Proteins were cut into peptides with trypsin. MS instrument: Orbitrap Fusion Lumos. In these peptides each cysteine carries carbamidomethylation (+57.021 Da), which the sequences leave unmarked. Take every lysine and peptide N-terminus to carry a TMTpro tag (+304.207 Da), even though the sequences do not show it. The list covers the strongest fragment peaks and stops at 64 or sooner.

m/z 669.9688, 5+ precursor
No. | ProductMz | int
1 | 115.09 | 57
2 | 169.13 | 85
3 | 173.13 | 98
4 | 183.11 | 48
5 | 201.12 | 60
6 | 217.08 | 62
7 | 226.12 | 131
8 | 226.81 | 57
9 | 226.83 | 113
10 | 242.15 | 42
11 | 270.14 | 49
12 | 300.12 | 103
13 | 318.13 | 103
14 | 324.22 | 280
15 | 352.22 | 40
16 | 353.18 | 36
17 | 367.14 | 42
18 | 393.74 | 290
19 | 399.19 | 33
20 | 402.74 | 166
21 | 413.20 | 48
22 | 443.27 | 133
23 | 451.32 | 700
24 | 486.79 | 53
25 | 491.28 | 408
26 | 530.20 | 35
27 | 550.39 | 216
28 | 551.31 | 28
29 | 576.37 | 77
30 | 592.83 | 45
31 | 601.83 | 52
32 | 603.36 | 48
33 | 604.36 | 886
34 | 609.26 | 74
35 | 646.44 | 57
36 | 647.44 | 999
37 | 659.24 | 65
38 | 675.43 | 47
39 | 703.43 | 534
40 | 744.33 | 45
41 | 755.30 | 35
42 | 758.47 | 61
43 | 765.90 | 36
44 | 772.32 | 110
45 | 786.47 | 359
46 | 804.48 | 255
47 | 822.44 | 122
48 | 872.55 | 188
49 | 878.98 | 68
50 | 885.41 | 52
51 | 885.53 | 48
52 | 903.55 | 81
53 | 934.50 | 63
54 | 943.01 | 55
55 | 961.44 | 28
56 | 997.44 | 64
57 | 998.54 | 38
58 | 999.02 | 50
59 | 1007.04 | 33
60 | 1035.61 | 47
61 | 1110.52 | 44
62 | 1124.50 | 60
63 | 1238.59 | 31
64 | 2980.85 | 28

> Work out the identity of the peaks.
ion	m/z
y1	451.32
y2	550.39
y3	647.44
y3²⁺	324.22
y5	872.55
y6	1035.61
y10²⁺	765.90
y11²⁺	822.44
y12²⁺	878.98
y13²⁺	943.01
y14²⁺	1007.04
b2	491.28
b3	604.36
b4	703.43
b5	804.48
b6	903.55
y4-NH3	758.47
y13-NH3²⁺	934.50
b5-H2O	786.47
b6-H2O	885.53
a3	576.37
a4	675.43
internal VT-CO	173.13
internal VT-H2O	183.11
internal VT	201.12
internal SE	217.08
internal PQ	226.12
internal LQ	242.15
internal SET-H2O	300.12
internal SET	318.13
internal NHD	367.14
internal NHDY	530.20

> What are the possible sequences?
* GELVTVSETLQQILENHDYPQPVK 99%

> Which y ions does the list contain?
y1, y2, y3, y5, y6, y10, y11, y12, y13 and y14.

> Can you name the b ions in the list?
b2, b3, b4, b5 and b6.

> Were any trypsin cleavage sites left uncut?
No.